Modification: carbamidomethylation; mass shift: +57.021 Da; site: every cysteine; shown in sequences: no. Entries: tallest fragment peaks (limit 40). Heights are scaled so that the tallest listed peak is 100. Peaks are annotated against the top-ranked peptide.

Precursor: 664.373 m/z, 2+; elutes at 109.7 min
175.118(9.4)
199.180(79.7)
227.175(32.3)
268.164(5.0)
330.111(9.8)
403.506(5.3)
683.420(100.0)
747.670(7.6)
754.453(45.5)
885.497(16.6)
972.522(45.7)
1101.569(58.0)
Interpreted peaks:
* 175.118 = y1
* 199.180 = a2
* 227.175 = b2
* 268.164 = PGI internal
* 683.420 = y6
* 754.453 = y7
* 885.497 = y8
* 972.522 = y9
* 1101.569 = y10
Possible peptides:
* LIESMAPGIIQR (99%)
Monoisotopic mass: 1326.7330 Da
Intensity explained: 95%
Bonds covered: 6 of 11
Observed mass: 1326.731 Da
Order not fixed by the main ion series: P7-Q11

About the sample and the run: Digest: trypsin. Analysis was carried out on Q Exactive.